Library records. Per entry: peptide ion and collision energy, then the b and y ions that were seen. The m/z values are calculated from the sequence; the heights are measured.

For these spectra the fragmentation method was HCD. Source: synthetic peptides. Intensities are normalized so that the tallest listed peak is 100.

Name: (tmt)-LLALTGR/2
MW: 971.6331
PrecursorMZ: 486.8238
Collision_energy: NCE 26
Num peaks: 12
175.119 67 y1
232.140 10 y2
333.188 8 y3
343.254 72 b1
446.272 11 y4
456.338 35 b2
517.309 43 y5
527.375 61 b3
630.393 100 y6
640.460 85 b4
741.507 59 b5
798.529 44 b6

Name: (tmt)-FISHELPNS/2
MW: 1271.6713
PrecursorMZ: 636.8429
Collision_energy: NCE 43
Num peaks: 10
220.093 21 y2
317.146 35 y3
357.710 35 b4(2+)
377.239 35 b1
422.232 33 b5(2+)
478.774 5 b6(2+)
490.323 40 b2
577.355 100 b3
714.414 28 b4
843.456 34 b5

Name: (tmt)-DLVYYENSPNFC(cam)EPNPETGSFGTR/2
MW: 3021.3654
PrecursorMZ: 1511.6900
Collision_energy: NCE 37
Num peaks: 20
175.119 8 y1
333.188 5 y3
345.197 78 b1
458.281 87 b2
480.257 6 y4
557.350 100 b3
567.289 3 y5
624.310 10 y6
720.413 63 b4
725.358 22 y7
883.476 25 b5
951.453 32 y9
1012.519 24 b6
1065.496 3 y10
1126.562 17 b7
1162.549 38 y11
1213.594 9 b8
1291.591 5 y12
1451.622 5 y13
1809.786 4 y16

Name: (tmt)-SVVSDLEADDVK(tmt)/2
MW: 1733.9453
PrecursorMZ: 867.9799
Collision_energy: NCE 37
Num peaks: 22
317.202 52 b1
376.276 100 y1
416.271 74 b2
475.344 92 y2
515.339 48 b3
590.371 57 y3
602.371 16 b4
705.398 17 y4
717.398 96 b5
776.435 35 y5
830.482 22 b6
905.478 21 y6
959.525 31 b7
1018.562 30 y7
1030.562 9 b8
1133.589 11 y8
1145.589 24 b9
1220.621 21 y9
1260.616 40 b10
1319.689 12 y10
1359.684 11 b11
1418.758 3 y11

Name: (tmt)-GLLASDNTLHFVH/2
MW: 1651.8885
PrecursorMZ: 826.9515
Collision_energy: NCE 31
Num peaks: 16
156.077 53 y1
255.145 13 y2
400.276 5 b2
402.214 15 y3
513.360 9 b3
539.273 11 y4
584.397 7 b4
626.348 100 b10(2+)
699.883 68 b11(2+)
749.417 54 b12(2+)
786.456 13 b6
900.499 6 b7
1001.547 19 b8
1114.631 42 b9
1251.689 9 b10
1398.758 4 b11

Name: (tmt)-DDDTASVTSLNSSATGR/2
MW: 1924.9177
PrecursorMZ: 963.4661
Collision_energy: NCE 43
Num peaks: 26
175.119 36 y1
232.140 13 y2
333.188 11 y3
345.197 41 b1
404.225 12 y4
460.224 58 b2
491.257 13 y5
575.251 100 b3
578.289 12 y6
676.299 27 b4
692.332 9 y7
747.336 30 b5
805.416 7 y8
834.368 40 b6
892.448 10 y9
933.436 14 b7
993.496 10 y10
1034.484 7 b8
1092.564 6 y11
1121.516 5 b9
1179.596 8 y12
1234.600 2 b10
1250.634 7 y13
1351.681 16 y14
1466.708 7 y15
1581.735 4 y16

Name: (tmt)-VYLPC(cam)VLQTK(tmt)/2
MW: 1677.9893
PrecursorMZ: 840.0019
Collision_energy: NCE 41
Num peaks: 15
329.239 75 b1
376.276 21 y1
477.323 27 y2
492.302 100 b2
605.382 69 y3
702.439 1 b4
718.466 20 y4
817.534 8 y5
862.469 9 b5
961.538 7 b6
977.565 6 y6
1074.622 42 b7
1187.702 5 y8
1202.681 2 b8
1350.765 4 y9